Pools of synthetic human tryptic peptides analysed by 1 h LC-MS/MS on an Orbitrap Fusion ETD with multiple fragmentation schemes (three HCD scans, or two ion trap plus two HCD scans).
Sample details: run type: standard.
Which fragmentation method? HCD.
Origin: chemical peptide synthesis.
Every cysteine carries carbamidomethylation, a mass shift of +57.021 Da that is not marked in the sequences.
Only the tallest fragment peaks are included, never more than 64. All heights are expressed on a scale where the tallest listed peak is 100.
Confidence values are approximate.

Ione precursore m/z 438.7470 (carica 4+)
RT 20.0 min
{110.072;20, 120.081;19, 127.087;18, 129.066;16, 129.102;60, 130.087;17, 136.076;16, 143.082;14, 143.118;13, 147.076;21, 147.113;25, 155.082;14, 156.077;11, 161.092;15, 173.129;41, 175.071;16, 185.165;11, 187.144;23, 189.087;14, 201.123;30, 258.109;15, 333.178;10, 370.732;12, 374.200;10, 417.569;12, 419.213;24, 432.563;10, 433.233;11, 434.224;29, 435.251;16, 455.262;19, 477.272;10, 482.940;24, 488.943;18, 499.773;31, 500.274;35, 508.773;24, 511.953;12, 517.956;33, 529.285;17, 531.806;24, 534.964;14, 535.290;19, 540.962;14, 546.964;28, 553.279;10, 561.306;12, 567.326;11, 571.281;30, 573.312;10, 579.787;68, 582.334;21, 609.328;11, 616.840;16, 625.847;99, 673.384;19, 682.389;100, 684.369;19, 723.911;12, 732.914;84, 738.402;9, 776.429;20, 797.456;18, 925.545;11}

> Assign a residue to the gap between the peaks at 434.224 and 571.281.
The gap is 137.057, which matches histidine (H), residue mass 137.059.

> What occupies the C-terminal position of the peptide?
Lysine (K)

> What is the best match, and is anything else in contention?
LSSTLSTHKIIHTGEK
Estimated probability: 99%

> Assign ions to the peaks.
y12^2+ = 682.389; y11^2+ = 625.847; y13^2+ = 732.914; y1-H2O = 129.102; a2 = 173.129; y14^3+ = 517.956; y5 = 571.281; b2 = 201.123; y4 = 434.224; y15^3+ = 546.964; y1 = 147.113; y9^2+ = 531.806; y10^2+ = 582.334; int. SS-CO = 147.076; Imm-H = 110.072; y14^2+ = 776.429; y6 = 684.369; y12-H2O^2+ = 673.384; y12^3+ = 455.262; y7 = 797.456; y13^3+ = 488.943; y1-NH3 = 130.087; y11-H2O^2+ = 616.840; int. SS = 175.071; int. ST-CO = 161.092; int. ST = 189.087; y11^3+ = 417.569; y13-H2O^2+ = 723.911; y8 = 925.545; y3 = 333.178; y5-H2O = 553.279

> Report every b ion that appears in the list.
b2.